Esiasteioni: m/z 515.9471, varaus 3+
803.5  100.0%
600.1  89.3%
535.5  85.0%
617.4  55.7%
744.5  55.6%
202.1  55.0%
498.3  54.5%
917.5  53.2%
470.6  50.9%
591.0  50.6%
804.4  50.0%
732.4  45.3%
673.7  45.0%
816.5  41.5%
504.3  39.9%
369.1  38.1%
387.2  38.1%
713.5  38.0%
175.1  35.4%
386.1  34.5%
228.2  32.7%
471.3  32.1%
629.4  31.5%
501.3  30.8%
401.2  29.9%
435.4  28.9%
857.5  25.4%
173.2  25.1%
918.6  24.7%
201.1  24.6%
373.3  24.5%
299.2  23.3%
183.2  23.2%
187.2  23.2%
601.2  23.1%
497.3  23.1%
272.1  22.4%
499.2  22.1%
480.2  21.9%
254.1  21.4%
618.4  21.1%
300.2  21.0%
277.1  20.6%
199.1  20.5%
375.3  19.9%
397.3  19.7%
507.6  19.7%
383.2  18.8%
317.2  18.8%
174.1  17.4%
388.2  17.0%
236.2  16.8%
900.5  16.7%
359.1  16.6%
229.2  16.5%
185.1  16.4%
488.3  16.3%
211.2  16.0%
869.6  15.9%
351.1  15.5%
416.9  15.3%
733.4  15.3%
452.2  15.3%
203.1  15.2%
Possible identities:
  EAFEEAGVLVKPTR (0.99)
Modified residues: none
Error: -0.2 ppm
Intensity explained: 27%
Backbone bonds with an ion: 8 of 13
Precursor neutral mass: 1544.819 Da
Residues the ladder does not order: E1-A2, F3-E4, G7-V8, L9-V10, P12-T13
Fragment assignments: y1+ +R = 175.1 | y3+ +PT = 373.3 | y3++ = 187.2 | y4+ +K = 501.3 | y6+ +LV = 713.5 | y8+ +GV = 869.6 | y8++ = 435.4 | y9++ +A = 470.6 | y10++ +E = 535.5 | y12++ +FE = 673.7 | b2+ +EA = 201.1 | b2-H2O+ = 183.2 | a2+ = 173.2 | y11++ or y5+ = 600.1

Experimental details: Conditions of this sample: organism: enrichment culture (Acetobacterium wieringae and Comamonas sp.); material: cells; medium: H2/bicarbonate minimal medium; treatment: no isoprene; time: 10 days. Protease for the digest: trypsin. Mass spectrometer: Orbitrap Fusion Lumos. Fragmentation method: HCD. Fragment masses are of low resolution, good to about 0.5 m/z.